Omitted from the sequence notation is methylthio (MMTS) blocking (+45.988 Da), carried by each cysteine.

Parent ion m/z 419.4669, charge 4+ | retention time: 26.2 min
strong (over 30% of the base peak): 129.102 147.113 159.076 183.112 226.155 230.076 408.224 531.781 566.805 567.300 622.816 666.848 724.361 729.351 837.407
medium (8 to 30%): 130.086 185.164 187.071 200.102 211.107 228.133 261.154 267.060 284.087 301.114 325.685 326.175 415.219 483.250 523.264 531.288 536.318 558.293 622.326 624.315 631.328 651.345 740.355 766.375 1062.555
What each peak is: 147.113: y1; 261.154: y2; 408.224: y3; 536.318: y4; 651.345: y5; 326.175: y5^2+; 766.375: y6; 837.407: y7; 483.250: y8^2+; 1062.555: y9; 531.781: y9^2+; 567.300: y10^2+; 631.328: y11^2+; 666.848: y12^2+; 724.361: y13^2+; 228.133: b2; 129.102: y1-18; 130.086: y1-17; 523.264: y9-17^2+; 558.293: y10-18^2+; 622.326: y11-18^2+; 622.816: y11-17^2+; 211.107: b2-17; 159.076: internal DA-28; 187.071: internal DA; 200.102: internal AQ; 226.155: internal PK; 230.076: internal ND; 301.114: internal NDA
Plausible peptides:
1) LNDAQAPKADN(+0.98)KFNK: 0.99
Modifications: deamidation on N11
Elemental formula: C72H115N21O25
Calculated mass: 1673.8373 Da
Share of listed intensity explained: 79%
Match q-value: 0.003
Protein: Immunoglobulin G-binding protein A (spa, P38507)

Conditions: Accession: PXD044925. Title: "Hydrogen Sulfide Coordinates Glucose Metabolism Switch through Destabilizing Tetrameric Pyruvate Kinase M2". Source species: Homo sapiens. Sample conditions: strain: MDA-MB-231; material: cell lysate; treatment: sodium hydrosulfide (NaHS); dose: 100 nM for 30 min; extract: anti-PKM2 immunoprecipitation. Digest: trypsin. The technique used to fragment the peptides was HCD.